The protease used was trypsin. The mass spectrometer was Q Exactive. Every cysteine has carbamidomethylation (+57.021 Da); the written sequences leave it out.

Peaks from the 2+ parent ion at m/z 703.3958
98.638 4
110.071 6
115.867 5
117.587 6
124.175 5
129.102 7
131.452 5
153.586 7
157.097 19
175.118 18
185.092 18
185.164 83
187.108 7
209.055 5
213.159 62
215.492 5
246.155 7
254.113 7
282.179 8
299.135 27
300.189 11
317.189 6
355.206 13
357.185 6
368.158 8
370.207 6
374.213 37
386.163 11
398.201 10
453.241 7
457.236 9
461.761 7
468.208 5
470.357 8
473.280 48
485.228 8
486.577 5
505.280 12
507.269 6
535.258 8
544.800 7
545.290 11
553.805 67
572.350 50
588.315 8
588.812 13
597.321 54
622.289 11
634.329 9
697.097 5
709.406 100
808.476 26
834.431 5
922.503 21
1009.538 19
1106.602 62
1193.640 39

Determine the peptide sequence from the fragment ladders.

Precursor: m/z 703.3958; charge: 2+; neutral mass: 1404.777 Da.

The y ions, taken from the C-terminus, build up from water plus a proton (19.018):
y1 175.118: +156.100 = R
y2 246.155: +71.037 = A
y3 317.189: +71.034 = A
y4 374.213: +57.024 = G
y5 473.280: +99.067 = V
y6 572.350: +99.070 = V
y7 709.406: +137.056 = H
y8 808.476: +99.070 = V
y9 922.503: +114.027 = N
y10 1009.538: +87.035 = S
y11 1106.602: +97.064 = P
y12 1193.640: +87.038 = S
Step from the last y ion to MH+: 212.14 = a gap, perhaps L/I + V

b-ion series, N-terminus onward, starting at 1.007 (a proton):
b2 213.159: +212.152 = a gap, perhaps L/I + V
b3 300.189: +87.030 = S
b? 834.431: +534.242 = a stretch that the mass alone does not identify

From these steps alone: <gap 212.152>SPSNVHVVGAAR.

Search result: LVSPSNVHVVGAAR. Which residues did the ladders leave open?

- LV: calculated 212.152, observed 212.152
The peptide's calculated mass is 1404.784 Da.

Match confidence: 0.99
Ions assigned: 709.406: y7, 185.164: a2, 553.805: y11 2+, 213.159: b2, 1106.602: y11, 597.321: y12 2+, 572.350: y6, 473.280: y5, 1193.640: y12, 374.213: y4, 299.135: internal-PSN, 808.476: y8, 922.503: y9, 1009.538: y10, 157.097: internal-VG, 185.092: internal-SP, 175.118: y1, 588.812: y12-NH3 2+, 355.206: y7 2+, 505.280: y10 2+, 300.189: b3, 545.290: y11-NH3 2+, 386.163: internal-SPSN, 398.201: internal-PSNV, 634.329: internal-PSNVHV, 588.315: y12-H2O 2+, 282.179: b3-H2O, 535.258: internal-PSNVH, 544.800: y11-H2O 2+, 461.761: y9 2+, 187.108: internal-VS, 453.241: y9-NH3 2+, 129.102: internal-VG-CO, 246.155: y2, 110.071: Imm-H, 357.185: y4-NH3, 317.189: y3, 834.431: b8